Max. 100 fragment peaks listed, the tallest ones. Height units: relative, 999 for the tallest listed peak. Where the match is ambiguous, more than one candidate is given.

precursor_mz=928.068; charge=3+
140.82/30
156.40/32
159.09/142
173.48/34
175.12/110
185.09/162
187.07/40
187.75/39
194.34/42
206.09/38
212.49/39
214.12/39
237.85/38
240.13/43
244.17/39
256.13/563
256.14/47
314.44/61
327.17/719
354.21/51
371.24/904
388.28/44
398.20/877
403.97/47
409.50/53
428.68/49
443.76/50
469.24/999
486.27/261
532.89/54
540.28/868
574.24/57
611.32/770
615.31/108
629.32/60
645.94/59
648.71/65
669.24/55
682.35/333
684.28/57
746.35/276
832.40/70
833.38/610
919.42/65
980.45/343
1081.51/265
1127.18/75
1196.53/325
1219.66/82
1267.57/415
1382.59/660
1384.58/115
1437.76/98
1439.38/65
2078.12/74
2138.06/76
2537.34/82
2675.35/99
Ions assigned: 469.24 (b6), 371.24 (y3), 398.20 (b5), 540.28 (b7), 611.32 (b8), 327.17 (b4), 1382.59 (y12), 833.38 (y7), 256.13 (b3), 1267.57 (y11), 980.45 (y8), 682.35 (b9), 1196.53 (y10), 746.35 (y6), 1081.51 (y9), 486.27 (y4), 185.09 (b2), 159.09 (W immonium), 175.12 (y1), 615.31 (y5), 354.21 (y3-NH3), 187.07 (int DA), 214.12 (int AAA)
Potential peptides:
* (+42.01)-AAAAAAAAAAGDSDSWDADTFSMEDPVR, very strong
PTMs: acetylation on the N-terminus; Formula: C116H172N32O46S; Bond coverage: 19 of 27; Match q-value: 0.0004; Measured neutral mass: 2781.182 Da; Order taken from the database: A1-A2, A10-W16, P26-V27

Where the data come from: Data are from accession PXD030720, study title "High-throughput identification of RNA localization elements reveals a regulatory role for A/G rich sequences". In terms of species, the sample is from Mus musculus. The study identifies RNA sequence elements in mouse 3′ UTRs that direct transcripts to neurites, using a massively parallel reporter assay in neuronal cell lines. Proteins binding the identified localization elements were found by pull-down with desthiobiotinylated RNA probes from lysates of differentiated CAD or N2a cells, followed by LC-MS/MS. Sample conditions: material: RNA pull-down eluate from differentiated neuronal cell lysate; extract: desthiobiotinylated RNA affinity purification. The enzyme used for digestion was trypsin. Acquired on Q Exactive HF. Fragment peaks have been charge-reduced to 1+ wherever their charge could be determined.